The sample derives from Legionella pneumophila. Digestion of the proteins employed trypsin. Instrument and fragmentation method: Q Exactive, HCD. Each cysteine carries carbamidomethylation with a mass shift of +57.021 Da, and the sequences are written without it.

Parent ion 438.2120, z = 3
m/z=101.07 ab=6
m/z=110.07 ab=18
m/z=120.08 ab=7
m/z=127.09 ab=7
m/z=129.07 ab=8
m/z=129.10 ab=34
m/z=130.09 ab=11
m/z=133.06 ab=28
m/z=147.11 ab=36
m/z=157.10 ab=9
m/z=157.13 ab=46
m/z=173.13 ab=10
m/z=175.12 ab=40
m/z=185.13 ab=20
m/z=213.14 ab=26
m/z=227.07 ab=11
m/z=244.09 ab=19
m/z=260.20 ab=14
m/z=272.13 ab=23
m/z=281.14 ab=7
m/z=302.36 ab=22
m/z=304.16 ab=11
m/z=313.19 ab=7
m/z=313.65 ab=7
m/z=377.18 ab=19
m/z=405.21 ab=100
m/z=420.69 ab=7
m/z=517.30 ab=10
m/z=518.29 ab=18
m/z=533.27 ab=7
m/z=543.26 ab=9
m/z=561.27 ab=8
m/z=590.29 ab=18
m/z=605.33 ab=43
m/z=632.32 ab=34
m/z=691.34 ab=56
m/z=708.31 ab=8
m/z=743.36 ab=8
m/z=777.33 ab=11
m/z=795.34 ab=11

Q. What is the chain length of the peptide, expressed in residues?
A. The peptide has 11 residues.

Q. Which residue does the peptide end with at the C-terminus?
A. Arginine (R).

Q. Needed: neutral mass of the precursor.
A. Take the m/z, subtract 1.00728, multiply what remains by 3, and you get 1311.614 Da.

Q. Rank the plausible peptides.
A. KTM(+15.99)PSM(+15.99)SITER
Conf.: high, 99%

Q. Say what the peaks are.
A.
| m/z | ion |
|---|---|
| 175.12 | y1 |
| 272.13 | b5-H2O 2+ |
| 281.14 | b5 2+ |
| 304.16 | y2 |
| 313.19 | b3-CH4SO |
| 377.18 | b3 |
| 405.21 | y3 |
| 518.29 | y4 |
| 543.26 | b5-H2O |
| 561.27 | b5 |
| 605.33 | y5 |
| 708.31 | b6 |
| 777.33 | b7-H2O |
| 795.34 | b7 |